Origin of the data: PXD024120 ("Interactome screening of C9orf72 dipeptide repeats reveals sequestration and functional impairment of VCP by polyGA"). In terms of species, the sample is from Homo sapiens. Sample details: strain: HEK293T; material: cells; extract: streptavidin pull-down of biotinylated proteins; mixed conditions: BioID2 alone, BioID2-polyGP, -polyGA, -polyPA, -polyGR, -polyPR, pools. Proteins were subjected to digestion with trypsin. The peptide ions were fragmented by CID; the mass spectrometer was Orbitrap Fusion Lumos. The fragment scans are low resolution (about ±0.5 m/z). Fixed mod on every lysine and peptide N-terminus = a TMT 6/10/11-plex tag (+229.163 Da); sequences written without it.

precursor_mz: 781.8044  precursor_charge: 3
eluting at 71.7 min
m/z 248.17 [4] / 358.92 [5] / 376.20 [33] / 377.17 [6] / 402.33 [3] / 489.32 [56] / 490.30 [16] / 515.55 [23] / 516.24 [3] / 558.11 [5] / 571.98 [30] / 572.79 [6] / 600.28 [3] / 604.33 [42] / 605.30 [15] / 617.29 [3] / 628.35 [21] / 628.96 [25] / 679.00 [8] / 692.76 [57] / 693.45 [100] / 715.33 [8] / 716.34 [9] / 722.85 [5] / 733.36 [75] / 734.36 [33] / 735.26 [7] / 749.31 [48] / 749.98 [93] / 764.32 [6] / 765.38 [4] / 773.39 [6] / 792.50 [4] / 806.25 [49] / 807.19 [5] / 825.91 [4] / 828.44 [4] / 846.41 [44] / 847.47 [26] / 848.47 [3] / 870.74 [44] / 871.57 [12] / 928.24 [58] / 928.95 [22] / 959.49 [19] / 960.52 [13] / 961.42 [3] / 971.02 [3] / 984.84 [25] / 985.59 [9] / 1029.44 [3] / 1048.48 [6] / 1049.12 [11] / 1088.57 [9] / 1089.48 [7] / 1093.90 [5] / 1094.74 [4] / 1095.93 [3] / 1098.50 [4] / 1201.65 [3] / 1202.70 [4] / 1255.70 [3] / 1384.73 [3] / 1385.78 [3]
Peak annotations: 376.20 = y1 +K | 489.32 = y2 +L | 604.33 = y3 +D | 733.36 = y4 +E | 846.41 = y5 +I | 959.49 = y6 +L | 1088.57 = y7 +E | 1201.65 = y8 +L | 722.85 = y10^2+ +EL | 358.92 = b2^2+ +KE | 402.33 = b3^2+ +S | 1029.44 = b5 +PE | 515.55 = b5^2+ | 571.98 = b6^2+ +L | 1255.70 = b7 +L | 628.35 = b7^2+ | 1384.73 = b8 +E | 692.76 = b8^2+ | 749.31 = b9^2+ +L | 806.25 = b10^2+ +I | 870.74 = b11^2+ +E | 928.24 = b12^2+ +D | 984.84 = b13^2+ +L | 715.33 = y4-H2O | 828.44 = y5-H2O | 716.34 = b2 or y4-NH3 | 377.17 = y1 13C | 490.30 = y2 13C | 605.30 = y3 13C | 734.36 = y4 13C | 847.47 = y5 13C | 960.52 = y6 13C | 1089.48 = y7 13C | 1385.78 = b8 13C
Peptide call: KESPELLELIEDLK
ID confidence: confident
Chemical formula: C98[13C]12H186N19[15N]3O32
Theoretical neutral mass: 2342.3917 Da
Explained intensity: 68%
Source protein: Something about silencing protein 10 (UTP3, Q9NQZ2)
Residues: 221-234
Protein's organism: Homo sapiens
Order taken from the database: K1-E2